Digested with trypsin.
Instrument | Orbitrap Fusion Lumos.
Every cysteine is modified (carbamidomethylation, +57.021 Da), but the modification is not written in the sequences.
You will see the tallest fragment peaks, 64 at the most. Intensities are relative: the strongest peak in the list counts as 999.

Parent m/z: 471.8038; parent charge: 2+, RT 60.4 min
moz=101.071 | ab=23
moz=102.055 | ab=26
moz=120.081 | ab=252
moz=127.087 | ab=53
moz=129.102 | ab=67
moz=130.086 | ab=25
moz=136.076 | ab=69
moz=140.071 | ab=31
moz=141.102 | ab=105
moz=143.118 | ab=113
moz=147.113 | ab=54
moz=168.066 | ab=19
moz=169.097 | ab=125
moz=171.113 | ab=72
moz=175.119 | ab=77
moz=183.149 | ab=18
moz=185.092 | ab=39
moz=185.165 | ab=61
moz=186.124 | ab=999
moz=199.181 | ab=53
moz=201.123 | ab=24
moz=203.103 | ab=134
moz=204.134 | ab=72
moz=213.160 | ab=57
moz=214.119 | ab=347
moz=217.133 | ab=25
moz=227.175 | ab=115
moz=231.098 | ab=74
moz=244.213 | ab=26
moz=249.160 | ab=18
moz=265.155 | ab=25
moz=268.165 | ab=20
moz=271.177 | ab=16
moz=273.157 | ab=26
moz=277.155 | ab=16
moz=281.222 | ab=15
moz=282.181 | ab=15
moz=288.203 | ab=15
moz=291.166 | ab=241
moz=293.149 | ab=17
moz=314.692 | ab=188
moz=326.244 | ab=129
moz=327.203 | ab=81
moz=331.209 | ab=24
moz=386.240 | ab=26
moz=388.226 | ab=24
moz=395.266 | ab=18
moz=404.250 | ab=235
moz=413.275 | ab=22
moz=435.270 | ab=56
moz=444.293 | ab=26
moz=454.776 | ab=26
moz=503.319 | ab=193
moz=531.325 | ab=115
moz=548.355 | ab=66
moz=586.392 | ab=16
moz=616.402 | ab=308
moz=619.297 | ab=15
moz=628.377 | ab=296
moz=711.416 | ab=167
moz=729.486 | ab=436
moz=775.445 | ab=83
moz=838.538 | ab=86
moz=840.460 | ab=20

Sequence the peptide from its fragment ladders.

Precursor: m/z 471.8038; charge: 2+; neutral mass: 941.593 Da.

Here is the y series, read from the C-terminus and starting from water plus a proton (19.018):
y1 147.113: +128.095 = K
y2 204.134: +57.021 = G
y3 291.166: +87.032 = S
y4 404.250: +113.084 = L/I
y5 503.319: +99.069 = V
y6 616.402: +113.083 = L/I
y7 729.486: +113.084 = L/I
Step from the last y ion to MH+: 213.11 = a gap consistent with G + R, or N + V

In the b series, reading runs from the N-terminus and begins at a proton (1.007):
b2 214.119: +213.112 = a gap consistent with G + R, or N + V
b3 327.203: +113.084 = L/I

Together the steps give {213.112}LLVLSGK, with each open stretch written as its mass. Read L as L or I.

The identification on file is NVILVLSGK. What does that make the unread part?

The gap of 213.112 is NV, calculated 213.111.
Total: 941.591 Da calculated, 941.593 Da from the precursor.

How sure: 0.99
Assignments:
y1-H2O: 129.10
y1-NH3: 130.09
y1: 147.11
internal-VI-CO: 185.17
a2: 186.12
internal-IL-CO: 199.18
internal-LS: 201.12
y2: 204.13
internal-VI: 213.16
b2: 214.12
internal-IL: 227.18
y3-H2O: 273.16
y3: 291.17
internal-VIL: 326.24
b3: 327.20
y4-H2O: 386.24
y4: 404.25
internal-LVLS: 413.28
y5: 503.32
y6: 616.40
y7: 729.49